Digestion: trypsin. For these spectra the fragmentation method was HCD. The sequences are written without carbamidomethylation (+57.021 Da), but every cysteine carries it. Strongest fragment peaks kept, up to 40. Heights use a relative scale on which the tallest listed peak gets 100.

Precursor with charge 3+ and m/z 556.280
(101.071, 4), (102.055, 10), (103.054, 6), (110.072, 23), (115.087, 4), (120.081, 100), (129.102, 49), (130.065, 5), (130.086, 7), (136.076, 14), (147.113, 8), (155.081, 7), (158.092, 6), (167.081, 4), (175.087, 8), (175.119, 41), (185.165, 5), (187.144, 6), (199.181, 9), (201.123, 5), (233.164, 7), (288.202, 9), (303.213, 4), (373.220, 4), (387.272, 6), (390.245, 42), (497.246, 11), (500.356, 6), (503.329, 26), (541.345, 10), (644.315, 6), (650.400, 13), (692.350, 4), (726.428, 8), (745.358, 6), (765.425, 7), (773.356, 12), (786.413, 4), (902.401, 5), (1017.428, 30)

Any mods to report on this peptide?
Yes, cyclisation to pyroglutamate on the N-terminus.

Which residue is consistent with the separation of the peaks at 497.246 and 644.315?
The residue mass of phenylalanine (F) is 147.068, which matches the gap of 147.069.

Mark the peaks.
y1 +R 175.12, y2 +K 303.21, y3 +S 390.25, y4 +I 503.33, y5 +F 650.40, y6 +D 765.43, y11^2 692.35, b5 497.25, b6 +F 644.32, b7 +E 773.36, b8 +E 902.40, b9 +D 1017.43, y1-17 158.09, y3-17 373.22, a2 155.08, a7 745.36, int. IS 201.12, imm(Q) 101.07, imm(E) 102.06, imm(F) 120.08

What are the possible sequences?
[-17.0265]-QATGRFEEDFISKR, 0.99